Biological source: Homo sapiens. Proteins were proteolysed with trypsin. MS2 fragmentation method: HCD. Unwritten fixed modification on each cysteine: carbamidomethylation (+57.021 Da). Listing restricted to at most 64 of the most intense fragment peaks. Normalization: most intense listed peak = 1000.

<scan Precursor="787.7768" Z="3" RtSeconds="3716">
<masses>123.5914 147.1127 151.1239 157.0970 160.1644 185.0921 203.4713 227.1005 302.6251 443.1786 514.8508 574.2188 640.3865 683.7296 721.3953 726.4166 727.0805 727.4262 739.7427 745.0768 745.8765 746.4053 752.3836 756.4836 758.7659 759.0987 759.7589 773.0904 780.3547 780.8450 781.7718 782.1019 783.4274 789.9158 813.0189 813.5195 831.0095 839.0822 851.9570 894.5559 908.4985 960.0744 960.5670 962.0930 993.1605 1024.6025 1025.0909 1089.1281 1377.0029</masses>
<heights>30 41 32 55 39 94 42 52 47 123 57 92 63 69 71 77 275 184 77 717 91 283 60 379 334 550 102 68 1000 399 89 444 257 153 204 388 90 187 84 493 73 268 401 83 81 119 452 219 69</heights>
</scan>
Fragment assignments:
y1 147.1127
y8^2 514.8508
y12^2 756.4836
y13^2 813.0189
y14^2 894.5559
y15^2 960.0744
y16^2 1024.6025
y17^2 1089.1281
y17^3 726.4166
y18^3 758.7659
b2 185.0921
b4 443.1786
b5 574.2188
a2 157.0970
prec-H2O^3 781.7718
prec-NH3^3 782.1019
y18^3+i 759.0987
y13^2+i 813.5195
First choice: SPEEMYIQQKVRVLLMLRK (90%)
Calculated mass: 2360.3072 Da
Error: +0.6 ppm
Cleavages seen: 9 of 18
Source protein: Beta-catenin-interacting protein 1 (CTNNBIP1, Q9NSA3)
Position in protein: 10-28
Protein's organism: Homo sapiens